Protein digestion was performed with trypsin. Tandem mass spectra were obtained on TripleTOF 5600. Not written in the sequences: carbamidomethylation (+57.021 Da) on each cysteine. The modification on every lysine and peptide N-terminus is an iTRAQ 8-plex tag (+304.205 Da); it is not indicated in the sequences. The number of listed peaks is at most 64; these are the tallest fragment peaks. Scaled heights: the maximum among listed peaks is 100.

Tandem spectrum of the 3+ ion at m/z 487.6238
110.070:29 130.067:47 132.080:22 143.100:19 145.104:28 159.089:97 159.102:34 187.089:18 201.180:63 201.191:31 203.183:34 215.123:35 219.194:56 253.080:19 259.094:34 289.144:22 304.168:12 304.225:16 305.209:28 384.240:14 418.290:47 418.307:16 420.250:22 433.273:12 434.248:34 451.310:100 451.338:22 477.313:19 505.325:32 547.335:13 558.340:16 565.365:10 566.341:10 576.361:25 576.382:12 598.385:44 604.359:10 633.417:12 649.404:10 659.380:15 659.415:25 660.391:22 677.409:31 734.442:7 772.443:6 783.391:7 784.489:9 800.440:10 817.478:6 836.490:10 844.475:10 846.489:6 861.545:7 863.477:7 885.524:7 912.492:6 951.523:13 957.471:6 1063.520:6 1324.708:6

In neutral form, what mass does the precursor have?
The expression (m/z − 1.00728) × 3 evaluates to 1459.850 Da.

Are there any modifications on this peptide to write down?
No reportable modification.

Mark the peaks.
451.310 (y(1) +K) | 598.385 (y(2) +F) | 784.489 (y(3) +W) | 885.524 (y(4) +T) | 418.290 (b(1) +L) | 505.325 (b(2) +S) | 576.361 (b(3) +A) | 677.409 (b(4) +T) | 863.477 (b(5) +W) | 434.248 (y(4)-H2O(2+)) | 558.340 (b(3)-H2O) | 659.415 (b(4)-H2O) | 477.313 (a(2)) | 159.089 (imm(W)) | 305.209 (whole tag)

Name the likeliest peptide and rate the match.
LSATWFK
Reliability: very high

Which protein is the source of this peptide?
Beta-glucosidase (Ahy_A05g023637, A0A445D443), residues 568 to 574; the same sequence is also encoded elsewhere (other genes: 3).

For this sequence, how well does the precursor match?
That is an error of -10.5 ppm, since the calculated m/z is 487.6289.